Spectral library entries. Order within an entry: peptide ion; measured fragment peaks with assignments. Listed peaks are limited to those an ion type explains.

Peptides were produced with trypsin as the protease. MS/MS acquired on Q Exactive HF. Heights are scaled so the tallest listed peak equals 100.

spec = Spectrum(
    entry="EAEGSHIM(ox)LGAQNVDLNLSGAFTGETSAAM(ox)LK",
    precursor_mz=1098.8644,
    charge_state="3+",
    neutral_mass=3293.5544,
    Mz=[1613.7797,1386.6603,1322.6556,1299.6218,1235.6174,1171.5610,1112.5077,1107.5680,1024.4930,984.4406,923.4456,871.3633,859.4456,853.3486,784.8571,737.3815,727.3391,724.3211,718.3332,636.3305,549.3052,478.2679,407.2307,329.1440,228.1335,201.1224,200.1389,129.1020,120.0807],
    rel=[20,100,23,70,17,77,17,28,63,17,69,20,20,20,25,18,48,23,28,23,15,15,28,15,25,21,20,19,24],
    annotation=["y16","y14","y14-64","y13","y13-64","y11","b11","y11-64","y10","b9","y9","b8","y9-64","b8-18","b15^2+","y7","b14^2+","b7","b14-18^2+","y6","y5","y4","y3","NVD internal","LN internal","LS internal","LN-28 internal","y1-18","imm. F"]
)
Est. probability: 99%

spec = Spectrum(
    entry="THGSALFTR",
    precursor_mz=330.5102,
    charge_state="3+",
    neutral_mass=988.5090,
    Mz=[567.2877,549.2764,536.3173,454.2037,436.1934,426.2092,423.2343,405.2239,383.1673,365.1559,296.1353,276.1664,259.1400,249.1233,239.1136,221.1284,212.1213,195.0875,175.1189,158.0921,120.0809,112.0870,110.0714],
    rel=[4,5,5,45,35,10,100,12,12,11,10,47,9,5,33,6,6,9,48,7,51,6,7],
    annotation=["b6","b6-18","y4","b5","b5-18","a5","y3","y3-18","b4","b4-18","b3","y2","y2-17","FT internal","b2","FT-28 internal","y3^2+","HG internal","y1","y1-17","imm. F","imm. R-17","imm. H"]
)
Est. probability: 99%

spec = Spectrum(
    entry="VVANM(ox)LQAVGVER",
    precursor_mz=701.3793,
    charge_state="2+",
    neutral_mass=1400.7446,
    Mz=[1203.6119,1139.6097,1068.5776,871.4935,758.4121,630.3549,559.3179,460.2488,384.2244,304.1612,200.1023,199.1434,175.1184,171.1485,101.0710],
    rel=[37,40,11,70,75,100,15,74,9,11,19,77,41,76,10],
    annotation=["y11","y11-64","y10-64","y8","y7","y6","y5","y4","b4","y2","QA internal","b2","y1","a2","imm. Q"]
)
Est. probability: 99%